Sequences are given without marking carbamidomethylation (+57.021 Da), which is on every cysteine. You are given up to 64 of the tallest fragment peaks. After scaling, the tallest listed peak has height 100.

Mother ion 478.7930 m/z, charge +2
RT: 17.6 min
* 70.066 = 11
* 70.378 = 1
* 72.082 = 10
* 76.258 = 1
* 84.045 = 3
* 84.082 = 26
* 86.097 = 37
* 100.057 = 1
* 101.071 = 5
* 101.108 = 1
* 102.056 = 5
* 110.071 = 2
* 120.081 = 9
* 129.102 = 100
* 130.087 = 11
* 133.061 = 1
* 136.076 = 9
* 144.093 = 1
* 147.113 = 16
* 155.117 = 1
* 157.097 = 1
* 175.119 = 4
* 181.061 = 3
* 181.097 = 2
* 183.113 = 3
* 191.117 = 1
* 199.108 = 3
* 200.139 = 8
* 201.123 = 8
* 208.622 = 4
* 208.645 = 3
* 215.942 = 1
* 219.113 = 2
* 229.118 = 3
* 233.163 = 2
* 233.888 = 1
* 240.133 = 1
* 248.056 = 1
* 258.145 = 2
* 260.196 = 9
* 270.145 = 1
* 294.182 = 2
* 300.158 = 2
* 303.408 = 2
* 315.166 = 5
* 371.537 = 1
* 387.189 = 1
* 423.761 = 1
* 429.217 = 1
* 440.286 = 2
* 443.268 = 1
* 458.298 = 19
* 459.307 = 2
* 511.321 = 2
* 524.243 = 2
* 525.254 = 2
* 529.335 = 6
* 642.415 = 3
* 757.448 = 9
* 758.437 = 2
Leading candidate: AKDIAPTLK (firm, 99%)
PTMs: none
Molecular formula: C43H77N11O13
Calculated mass: 955.5702 Da
Precursor mass error: +1.3 ppm
Backbone bonds with an ion: 7 of 8
Identified fragments: y1-H2O = 129.102 | imm(L/I) = 86.097 | imm(K-NH3) = 84.082 | y4 = 458.298 | y1 = 147.113 | imm(P) = 70.066 | y1-NH3 = 130.087 | y7 = 757.448 | y2 = 260.196 | b2 = 200.139 | y5 = 529.335 | b3 = 315.166 | y6 = 642.415 | b2-NH3 = 183.113 | y4-H2O = 440.286 | y5-H2O = 511.321 | DIA internal = 300.158 | APT internal = 270.145 | y8^2+ = 443.268 | imm(K) = 101.108

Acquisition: In terms of species, the sample is from Felis catus. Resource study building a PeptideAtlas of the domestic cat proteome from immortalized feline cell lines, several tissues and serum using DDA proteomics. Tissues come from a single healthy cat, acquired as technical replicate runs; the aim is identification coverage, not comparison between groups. Recorded for this sample: material: brain tissue; health: healthy. The digest was prepared with trypsin. Run on Q Exactive HF, fragmented with HCD.